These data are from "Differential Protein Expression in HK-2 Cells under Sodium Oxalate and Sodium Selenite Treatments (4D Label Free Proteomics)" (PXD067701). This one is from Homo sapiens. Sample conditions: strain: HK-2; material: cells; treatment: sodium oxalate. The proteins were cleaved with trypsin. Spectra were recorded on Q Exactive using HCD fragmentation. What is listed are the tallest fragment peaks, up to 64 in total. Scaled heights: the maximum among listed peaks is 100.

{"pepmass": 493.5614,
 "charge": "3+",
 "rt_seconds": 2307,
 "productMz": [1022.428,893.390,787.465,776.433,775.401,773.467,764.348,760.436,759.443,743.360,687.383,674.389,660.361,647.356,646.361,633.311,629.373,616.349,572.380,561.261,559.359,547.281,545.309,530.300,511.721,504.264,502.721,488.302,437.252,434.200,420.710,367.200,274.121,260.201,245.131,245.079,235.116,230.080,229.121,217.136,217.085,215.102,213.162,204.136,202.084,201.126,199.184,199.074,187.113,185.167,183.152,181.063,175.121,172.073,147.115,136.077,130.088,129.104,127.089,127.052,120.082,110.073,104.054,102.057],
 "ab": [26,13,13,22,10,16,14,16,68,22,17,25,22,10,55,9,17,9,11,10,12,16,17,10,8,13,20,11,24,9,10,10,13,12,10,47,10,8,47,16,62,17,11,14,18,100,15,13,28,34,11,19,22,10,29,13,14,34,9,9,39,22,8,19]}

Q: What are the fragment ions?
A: y1 at 147.115 | y2 at 204.136 | y3 at 367.200 | y4 at 504.264 | y5 at 633.311 | y6 at 764.348 | y7 at 893.390 | y8 at 1022.428 | y8++ at 511.721 | y9++ at 561.261 | b2 at 245.079 | y1-H2O at 129.104 | y1-NH3 at 130.088 | y2-NH3 at 187.113 | y8-H2O++ at 502.721 | a2 at 217.085 | immonium E at 102.057 | immonium M at 104.054 | immonium H at 110.073 | immonium Y at 136.077

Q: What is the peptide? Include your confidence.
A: DELVEEMEHYGK
Posterior probability: 0.99

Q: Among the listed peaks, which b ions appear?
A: b2.

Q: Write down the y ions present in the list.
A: y1, y2, y3, y4, y5, y6, y7, y8 and y9.

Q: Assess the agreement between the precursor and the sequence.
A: The deviation from the calculated m/z of 493.5538 is +15.4 ppm.

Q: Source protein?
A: Procollagen-lysine,2-oxoglutarate 5-dioxygenase 2 (PLOD2, O00469), residues 577 to 588.